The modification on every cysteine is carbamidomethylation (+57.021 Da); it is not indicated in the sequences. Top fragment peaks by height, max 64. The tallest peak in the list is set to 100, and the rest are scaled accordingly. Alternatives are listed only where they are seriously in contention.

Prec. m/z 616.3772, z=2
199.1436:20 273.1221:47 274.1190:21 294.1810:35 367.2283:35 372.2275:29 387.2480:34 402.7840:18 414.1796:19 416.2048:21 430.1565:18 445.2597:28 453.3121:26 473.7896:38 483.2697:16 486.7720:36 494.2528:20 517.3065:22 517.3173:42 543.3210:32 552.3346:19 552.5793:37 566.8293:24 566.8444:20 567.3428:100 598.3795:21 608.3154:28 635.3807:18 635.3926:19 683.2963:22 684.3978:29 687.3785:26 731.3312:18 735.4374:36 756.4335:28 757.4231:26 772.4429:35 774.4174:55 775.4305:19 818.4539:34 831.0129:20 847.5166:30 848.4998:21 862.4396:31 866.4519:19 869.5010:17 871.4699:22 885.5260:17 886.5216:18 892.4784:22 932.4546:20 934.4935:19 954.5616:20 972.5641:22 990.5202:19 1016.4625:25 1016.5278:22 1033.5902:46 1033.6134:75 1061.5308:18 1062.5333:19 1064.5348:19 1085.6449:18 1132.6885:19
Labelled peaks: 847.5166 y7 | 473.7896 y8 2+ +V | 1033.6134 y9 +S | 517.3065 y9 2+ | 1132.6885 y10 +V | 566.8444 y10 2+ | 199.1436 b2 +VV | 635.3926 b6 | 772.4429 b7 +H | 885.5260 b8 +L | 972.5641 b9 +S | 1085.6449 b10 +I | 543.3210 b10 2+ | 367.2283 b4-H2O | 954.5616 b9-H2O | 886.5216 b8 iso1
ID: VVSVLHHLSIK
Estimated probability: 0.99
Could also be: none
Molecular formula: C57H98N16O14; Matched intensity: 25%; Bonds covered: 9 of 10; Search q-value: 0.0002; From protein: Liprin-beta-1 (PPFIBP1, Q86W92); Position in protein: 763-773; Species: Homo sapiens

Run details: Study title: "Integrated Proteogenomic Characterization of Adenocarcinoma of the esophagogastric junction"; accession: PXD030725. This one is from Homo sapiens. Experimental condition: material: esophagogastric junction tissue. Cleaved with trypsin. Instrument used: autoflex.